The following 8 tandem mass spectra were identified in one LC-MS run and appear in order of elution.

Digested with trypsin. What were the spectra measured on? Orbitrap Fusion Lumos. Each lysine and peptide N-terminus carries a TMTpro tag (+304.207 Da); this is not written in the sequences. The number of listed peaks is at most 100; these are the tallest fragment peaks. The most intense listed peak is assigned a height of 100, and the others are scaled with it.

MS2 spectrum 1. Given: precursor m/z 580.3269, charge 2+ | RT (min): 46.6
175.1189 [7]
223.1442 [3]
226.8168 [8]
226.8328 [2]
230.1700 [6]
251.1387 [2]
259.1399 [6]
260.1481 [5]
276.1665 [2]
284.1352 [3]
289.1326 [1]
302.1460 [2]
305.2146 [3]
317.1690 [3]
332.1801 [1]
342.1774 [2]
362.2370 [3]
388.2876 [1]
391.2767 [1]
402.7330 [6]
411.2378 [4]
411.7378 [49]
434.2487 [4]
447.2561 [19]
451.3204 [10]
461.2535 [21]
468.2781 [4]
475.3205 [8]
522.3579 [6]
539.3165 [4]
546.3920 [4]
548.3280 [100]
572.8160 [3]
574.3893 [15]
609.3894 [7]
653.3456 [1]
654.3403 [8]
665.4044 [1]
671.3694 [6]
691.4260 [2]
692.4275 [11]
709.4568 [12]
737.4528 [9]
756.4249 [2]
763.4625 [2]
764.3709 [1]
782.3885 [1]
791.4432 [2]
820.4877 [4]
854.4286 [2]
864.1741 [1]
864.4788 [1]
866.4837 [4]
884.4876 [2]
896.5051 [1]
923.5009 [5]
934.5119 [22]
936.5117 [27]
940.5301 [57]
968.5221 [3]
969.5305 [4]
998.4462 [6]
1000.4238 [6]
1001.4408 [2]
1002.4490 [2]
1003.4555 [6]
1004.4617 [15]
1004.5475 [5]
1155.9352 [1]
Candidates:
#1 GLVYM[Oxidation]TR 0.90
Molecular formula: C45[13C]7H87N11[15N]2O14S; Bond coverage: 6 of 6
Ions assigned:
- y1, 175.1189
- y2-NH3, 259.1399
- y2, 276.1665
- cleaved tag, 305.2146
- b1, 362.2370
- b2, 475.3205
- a3, 546.3920
- p-CH4SO 2+, 548.3280
- b3, 574.3893
- a4, 709.4568
- b4, 737.4528
- b5-CH4SO, 820.4877
- b5-H2O, 866.4837
- b5, 884.4876

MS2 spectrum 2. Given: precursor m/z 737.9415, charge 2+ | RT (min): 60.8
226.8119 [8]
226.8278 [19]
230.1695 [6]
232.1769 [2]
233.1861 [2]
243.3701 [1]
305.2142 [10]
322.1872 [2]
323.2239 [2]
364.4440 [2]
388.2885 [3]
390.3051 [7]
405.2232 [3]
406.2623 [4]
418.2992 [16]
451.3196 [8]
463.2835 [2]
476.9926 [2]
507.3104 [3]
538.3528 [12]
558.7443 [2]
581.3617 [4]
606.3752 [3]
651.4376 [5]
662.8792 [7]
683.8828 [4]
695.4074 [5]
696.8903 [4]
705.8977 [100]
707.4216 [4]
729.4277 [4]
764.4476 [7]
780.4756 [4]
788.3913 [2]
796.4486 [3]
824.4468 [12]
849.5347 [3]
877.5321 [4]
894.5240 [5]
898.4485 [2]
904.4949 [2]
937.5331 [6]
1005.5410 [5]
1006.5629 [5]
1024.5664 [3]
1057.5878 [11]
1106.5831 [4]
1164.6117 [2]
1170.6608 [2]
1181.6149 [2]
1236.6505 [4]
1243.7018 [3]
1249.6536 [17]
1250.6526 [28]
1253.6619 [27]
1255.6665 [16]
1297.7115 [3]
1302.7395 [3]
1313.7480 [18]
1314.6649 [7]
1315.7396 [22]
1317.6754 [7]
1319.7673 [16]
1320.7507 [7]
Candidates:
#1 IYNEISK 0.99
Molecular formula: C55[13C]14H113N11[15N]4O19; Bond coverage: 6 of 6
Ions assigned:
- cleaved tag, 305.2142
- a1, 390.3051
- b1, 418.2992
- y1, 451.3196
- y2, 538.3528
- b2, 581.3617
- y3, 651.4376
- b3, 695.4074
- p-NH3 2+, 729.4277
- y4, 780.4756
- a4, 796.4486
- b4, 824.4468
- y5, 894.5240
- b5, 937.5331
- b6-H2O, 1006.5629
- b6, 1024.5664
- y6, 1057.5878

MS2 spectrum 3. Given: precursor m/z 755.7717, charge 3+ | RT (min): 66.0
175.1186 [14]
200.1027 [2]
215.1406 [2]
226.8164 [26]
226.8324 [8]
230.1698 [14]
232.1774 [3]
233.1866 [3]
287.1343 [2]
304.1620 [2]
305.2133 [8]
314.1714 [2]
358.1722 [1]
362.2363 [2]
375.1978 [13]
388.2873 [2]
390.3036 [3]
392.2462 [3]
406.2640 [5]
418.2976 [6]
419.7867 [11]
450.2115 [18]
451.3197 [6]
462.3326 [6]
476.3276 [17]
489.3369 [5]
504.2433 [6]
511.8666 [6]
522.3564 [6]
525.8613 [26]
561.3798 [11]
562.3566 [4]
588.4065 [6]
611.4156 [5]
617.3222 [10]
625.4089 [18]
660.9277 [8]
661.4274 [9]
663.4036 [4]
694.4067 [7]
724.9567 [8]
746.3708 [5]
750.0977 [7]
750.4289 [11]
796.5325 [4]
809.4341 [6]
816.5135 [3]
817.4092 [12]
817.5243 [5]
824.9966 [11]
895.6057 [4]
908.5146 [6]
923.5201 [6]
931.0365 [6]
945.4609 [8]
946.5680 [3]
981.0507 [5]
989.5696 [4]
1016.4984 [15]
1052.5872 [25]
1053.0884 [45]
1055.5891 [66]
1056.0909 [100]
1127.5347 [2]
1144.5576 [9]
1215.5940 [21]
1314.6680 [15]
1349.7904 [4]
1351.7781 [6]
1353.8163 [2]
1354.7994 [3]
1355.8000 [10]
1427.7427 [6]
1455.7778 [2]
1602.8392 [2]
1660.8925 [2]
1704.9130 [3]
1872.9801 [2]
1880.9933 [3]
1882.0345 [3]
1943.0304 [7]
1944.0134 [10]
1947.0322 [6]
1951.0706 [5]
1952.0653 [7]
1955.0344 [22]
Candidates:
#1 TKIVAQAQAEIEAER 0.99
Molecular formula: C86[13C]14H171N23[15N]4O31; Bond coverage: 14 of 14
Ions assigned:
- y1, 175.1186
- y2-NH3, 287.1343
- y2, 304.1620
- cleaved tag, 305.2133
- int(AEI), 314.1714
- y3-NH3, 358.1722
- y3, 375.1978
- b1, 406.2640
- b2 2+, 419.7867
- b3 2+, 476.3276
- y4, 504.2433
- b4 2+, 525.8613
- b5 2+, 561.3798
- y5, 617.3222
- b6 2+, 625.4089
- b7 2+, 660.9277
- b7 2+ isotope, 661.4274
- b8 2+, 724.9567
- y6, 746.3708
- p-NH3 3+, 750.0977
- p-NH3 3+ isotope, 750.4289
- y7, 817.4092
- b10 2+, 824.9966
- y8, 945.4609
- y9, 1016.4984
- y10-NH3, 1127.5347
- y10, 1144.5576
- y11, 1215.5940
- y12, 1314.6680
- y13, 1427.7427

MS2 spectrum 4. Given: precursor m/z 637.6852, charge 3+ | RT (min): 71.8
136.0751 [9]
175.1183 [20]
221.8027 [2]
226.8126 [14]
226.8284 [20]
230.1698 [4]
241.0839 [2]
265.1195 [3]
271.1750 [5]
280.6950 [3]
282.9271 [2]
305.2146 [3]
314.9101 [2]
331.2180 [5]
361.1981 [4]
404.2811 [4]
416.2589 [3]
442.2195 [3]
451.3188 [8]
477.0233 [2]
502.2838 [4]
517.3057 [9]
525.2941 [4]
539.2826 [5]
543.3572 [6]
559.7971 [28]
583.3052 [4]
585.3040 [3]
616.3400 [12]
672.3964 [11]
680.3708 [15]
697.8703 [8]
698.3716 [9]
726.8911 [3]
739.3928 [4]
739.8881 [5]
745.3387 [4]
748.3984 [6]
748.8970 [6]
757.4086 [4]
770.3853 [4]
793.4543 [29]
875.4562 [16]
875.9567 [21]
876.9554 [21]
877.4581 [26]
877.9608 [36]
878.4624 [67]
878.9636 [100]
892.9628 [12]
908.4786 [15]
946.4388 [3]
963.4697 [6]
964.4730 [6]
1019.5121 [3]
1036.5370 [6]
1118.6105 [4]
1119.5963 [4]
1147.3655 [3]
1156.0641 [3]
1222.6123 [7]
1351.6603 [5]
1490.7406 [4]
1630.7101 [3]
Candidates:
#1 VREWQDIYTQLR 0.99
Molecular formula: C80[13C]7H136N22[15N]2O24; Bond coverage: 10 of 11
Ions assigned:
- Imm-Y, 136.0751
- y1, 175.1183
- y2-NH3, 271.1750
- b2 2+, 280.6950
- cleaved tag, 305.2146
- b1, 404.2811
- y3, 416.2589
- b5 2+, 502.2838
- y4, 517.3057
- b2-NH3, 543.3572
- b6 2+, 559.7971
- b7 2+, 616.3400
- b3-NH3, 672.3964
- y5, 680.3708
- b8 2+, 697.8703
- b8 2+ isotope, 698.3716
- b9-H2O 2+, 739.3928
- b9-H2O 2+ isotope, 739.8881
- b9 2+, 748.3984
- b9 2+ isotope, 748.8970
- y6, 793.4543
- y7, 908.4786
- y8-NH3, 1019.5121
- y8, 1036.5370
- y9, 1222.6123
- y10, 1351.6603
- y11-NH3, 1490.7406

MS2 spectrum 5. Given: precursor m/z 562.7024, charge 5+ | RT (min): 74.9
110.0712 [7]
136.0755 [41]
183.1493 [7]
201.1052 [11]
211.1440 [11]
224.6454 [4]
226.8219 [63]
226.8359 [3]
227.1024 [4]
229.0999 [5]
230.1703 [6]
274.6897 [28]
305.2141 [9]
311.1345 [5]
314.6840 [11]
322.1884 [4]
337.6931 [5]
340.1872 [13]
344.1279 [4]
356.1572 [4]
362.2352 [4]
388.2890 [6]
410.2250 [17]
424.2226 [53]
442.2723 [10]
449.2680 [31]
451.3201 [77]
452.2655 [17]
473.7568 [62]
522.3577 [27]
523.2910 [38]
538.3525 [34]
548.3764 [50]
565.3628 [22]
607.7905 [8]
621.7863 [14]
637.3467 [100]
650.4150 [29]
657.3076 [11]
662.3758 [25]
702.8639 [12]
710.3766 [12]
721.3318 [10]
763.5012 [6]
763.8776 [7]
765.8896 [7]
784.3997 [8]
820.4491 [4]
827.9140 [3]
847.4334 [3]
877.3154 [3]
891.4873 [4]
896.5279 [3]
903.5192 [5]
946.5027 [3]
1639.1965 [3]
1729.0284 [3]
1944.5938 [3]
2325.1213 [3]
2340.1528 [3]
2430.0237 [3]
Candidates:
#1 GQYGHVVIDMYPLEPGSNPK 0.99
Molecular formula: C115[13C]14H199N27[15N]4O36S; Bond coverage: 11 of 19
Ions assigned:
- Imm-H, 110.0712
- Imm-Y, 136.0755
- int(PL-CO), 183.1493
- int(PL), 211.1440
- int(EP), 227.1024
- y2 2+, 274.6897
- cleaved tag, 305.2141
- int(PLE), 340.1872
- int(PGSN), 356.1572
- b1, 362.2352
- b5 2+, 424.2226
- y1, 451.3201
- y6 2+, 452.2655
- b6 2+, 473.7568
- b7 2+, 523.2910
- y2, 548.3764
- b9 2+, 637.3467
- b10 2+, 702.8639
- b4, 710.3766
- b11 2+, 784.3997
- b5, 847.4334
- y6, 903.5192
- b6, 946.5027

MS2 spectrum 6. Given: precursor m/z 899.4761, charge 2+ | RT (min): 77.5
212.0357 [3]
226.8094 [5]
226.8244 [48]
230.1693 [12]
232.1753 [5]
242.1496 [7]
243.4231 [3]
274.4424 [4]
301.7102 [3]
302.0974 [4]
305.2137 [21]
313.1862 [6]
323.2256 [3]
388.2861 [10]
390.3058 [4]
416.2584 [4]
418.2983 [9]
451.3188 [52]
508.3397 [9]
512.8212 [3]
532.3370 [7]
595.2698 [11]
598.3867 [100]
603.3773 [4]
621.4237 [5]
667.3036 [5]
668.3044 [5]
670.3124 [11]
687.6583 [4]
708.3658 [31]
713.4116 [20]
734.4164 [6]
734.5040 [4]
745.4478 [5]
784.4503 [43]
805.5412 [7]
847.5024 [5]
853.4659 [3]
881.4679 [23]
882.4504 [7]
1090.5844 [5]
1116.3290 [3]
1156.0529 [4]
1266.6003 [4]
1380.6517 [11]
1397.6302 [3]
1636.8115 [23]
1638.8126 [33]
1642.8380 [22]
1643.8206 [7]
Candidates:
#1 INAMLQDYELQR 0.90
Molecular formula: C72[13C]7H129N19[15N]2O24S; Bond coverage: 7 of 11
Ions assigned:
- cleaved tag, 305.2137
- a1, 390.3058
- y3, 416.2584
- b1, 418.2983
- b2, 532.3370
- b3, 603.3773
- y5, 708.3658
- b4, 734.4164
- b5, 847.5024
- b7, 1090.5844
- y10, 1266.6003
- y11, 1380.6517

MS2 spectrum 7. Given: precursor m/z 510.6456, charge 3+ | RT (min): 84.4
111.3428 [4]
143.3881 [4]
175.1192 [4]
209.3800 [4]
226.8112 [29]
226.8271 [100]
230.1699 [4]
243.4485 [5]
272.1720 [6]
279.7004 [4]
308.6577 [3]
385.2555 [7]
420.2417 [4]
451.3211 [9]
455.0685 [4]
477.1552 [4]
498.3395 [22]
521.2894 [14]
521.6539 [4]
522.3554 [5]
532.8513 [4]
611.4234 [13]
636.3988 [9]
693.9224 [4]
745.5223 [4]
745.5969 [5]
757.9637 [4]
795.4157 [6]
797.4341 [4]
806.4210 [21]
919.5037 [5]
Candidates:
#1 DTIGDIIILPR 0.99
Molecular formula: C63[13C]7H121N15[15N]2O20; Bond coverage: 8 of 10
Ions assigned:
- y1, 175.1192
- y2, 272.1720
- y3, 385.2555
- b1, 420.2417
- y4, 498.3395
- b2, 521.2894
- y5, 611.4234
- b5, 806.4210
- b6, 919.5037

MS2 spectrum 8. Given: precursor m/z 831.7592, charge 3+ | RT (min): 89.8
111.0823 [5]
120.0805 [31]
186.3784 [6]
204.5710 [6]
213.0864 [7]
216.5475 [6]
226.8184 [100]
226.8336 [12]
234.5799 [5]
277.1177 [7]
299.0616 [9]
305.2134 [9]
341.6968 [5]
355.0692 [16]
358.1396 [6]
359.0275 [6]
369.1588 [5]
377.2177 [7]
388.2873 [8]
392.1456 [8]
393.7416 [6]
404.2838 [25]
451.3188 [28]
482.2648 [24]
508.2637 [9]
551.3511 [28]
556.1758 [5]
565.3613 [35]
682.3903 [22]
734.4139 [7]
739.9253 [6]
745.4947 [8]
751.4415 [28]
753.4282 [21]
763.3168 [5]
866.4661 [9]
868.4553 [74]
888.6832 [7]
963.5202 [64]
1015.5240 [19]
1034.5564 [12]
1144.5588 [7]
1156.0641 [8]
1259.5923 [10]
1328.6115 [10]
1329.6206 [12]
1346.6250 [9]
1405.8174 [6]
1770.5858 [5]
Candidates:
#1 VFMADFEDSLAPDWNK 0.99
Molecular formula: C102[13C]14H171N21[15N]4O33S; Bond coverage: 15 of 15
Ions assigned:
- Imm-F, 120.0805
- int(PD), 213.0864
- int(FE), 277.1177
- cleaved tag, 305.2134
- int(DFE), 392.1456
- b1, 404.2838
- y1, 451.3188
- y5 2+, 482.2648
- b2, 551.3511
- y2, 565.3613
- b3, 682.3903
- y3-NH3, 734.4139
- y3, 751.4415
- b4, 753.4282
- y4, 866.4661
- b5, 868.4553
- y5, 963.5202
- b6, 1015.5240
- y6, 1034.5564
- b7, 1144.5588
- b8, 1259.5923
- b9-H2O, 1328.6115
- b9-H2O isotope, 1329.6206
- b9, 1346.6250